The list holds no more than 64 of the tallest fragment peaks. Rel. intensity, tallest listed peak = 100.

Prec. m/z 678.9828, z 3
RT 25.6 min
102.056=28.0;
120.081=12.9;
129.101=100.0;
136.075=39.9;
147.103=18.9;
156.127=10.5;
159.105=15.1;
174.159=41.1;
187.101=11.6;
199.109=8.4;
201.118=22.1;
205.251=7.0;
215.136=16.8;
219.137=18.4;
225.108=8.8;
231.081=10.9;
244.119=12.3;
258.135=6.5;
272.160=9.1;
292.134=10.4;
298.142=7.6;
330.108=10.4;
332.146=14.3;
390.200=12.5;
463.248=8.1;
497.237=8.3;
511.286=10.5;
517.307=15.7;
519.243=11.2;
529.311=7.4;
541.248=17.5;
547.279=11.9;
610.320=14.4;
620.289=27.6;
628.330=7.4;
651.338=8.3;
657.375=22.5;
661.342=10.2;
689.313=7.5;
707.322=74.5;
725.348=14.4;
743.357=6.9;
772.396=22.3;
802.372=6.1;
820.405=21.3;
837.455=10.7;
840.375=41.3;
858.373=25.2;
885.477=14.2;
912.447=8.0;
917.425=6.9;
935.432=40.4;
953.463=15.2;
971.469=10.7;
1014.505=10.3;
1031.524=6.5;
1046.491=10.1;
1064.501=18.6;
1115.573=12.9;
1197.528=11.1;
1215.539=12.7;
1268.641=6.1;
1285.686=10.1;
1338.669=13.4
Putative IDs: {"EAGKEIDDLEDLSTENEK": "near certain, 99%"}
Chemical formula: C83H135N21O38
Mass error: -0.5 ppm
Intensity explained: 43%
Cleavages seen: 9 of 17
Stretches of unproven order: E1-I6, D8-L9, N16-K18
What each peak is:
102.056=28.0 [a1];
120.081=12.9 [n/a];
129.101=100.0 [y1-H2O];
136.075=39.9 [n/a];
147.103=18.9 [n/a];
156.127=10.5 [n/a];
159.105=15.1 [n/a];
174.159=41.1 [n/a];
187.101=11.6 [n/a];
199.109=8.4 [n/a];
201.118=22.1 [n/a];
205.251=7.0 [n/a];
215.136=16.8 [n/a];
219.137=18.4 [n/a];
225.108=8.8 [n/a];
231.081=10.9 [n/a];
244.119=12.3 [n/a];
258.135=6.5 [n/a];
272.160=9.1 [n/a];
292.134=10.4 [n/a];
298.142=7.6 [n/a];
330.108=10.4 [n/a];
332.146=14.3 [n/a];
390.200=12.5 [y3];
463.248=8.1 [n/a];
497.237=8.3 [b5-H2O];
511.286=10.5 [n/a];
517.307=15.7 [n/a];
519.243=11.2 [y4];
529.311=7.4 [n/a];
541.248=17.5 [n/a];
547.279=11.9 [n/a];
610.320=14.4 [b6-H2O];
620.289=27.6 [y5];
628.330=7.4 [b6];
651.338=8.3 [n/a];
657.375=22.5 [n/a];
661.342=10.2 [n/a];
689.313=7.5 [y6-H2O];
707.322=74.5 [y6];
725.348=14.4 [b7-H2O];
743.357=6.9 [b7];
772.396=22.3 [n/a];
802.372=6.1 [n/a];
820.405=21.3 [y7];
837.455=10.7 [n/a];
840.375=41.3 [b8-H2O];
858.373=25.2 [n/a];
885.477=14.2 [n/a];
912.447=8.0 [n/a];
917.425=6.9 [y8-H2O];
935.432=40.4 [y8];
953.463=15.2 [n/a];
971.469=10.7 [b9];
1014.505=10.3 [n/a];
1031.524=6.5 [n/a];
1046.491=10.1 [n/a];
1064.501=18.6 [n/a];
1115.573=12.9 [n/a];
1197.528=11.1 [b11-H2O];
1215.539=12.7 [b11];
1268.641=6.1 [n/a];
1285.686=10.1 [n/a];
1338.669=13.4 [n/a]

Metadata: Peptides were generated by digestion with trypsin.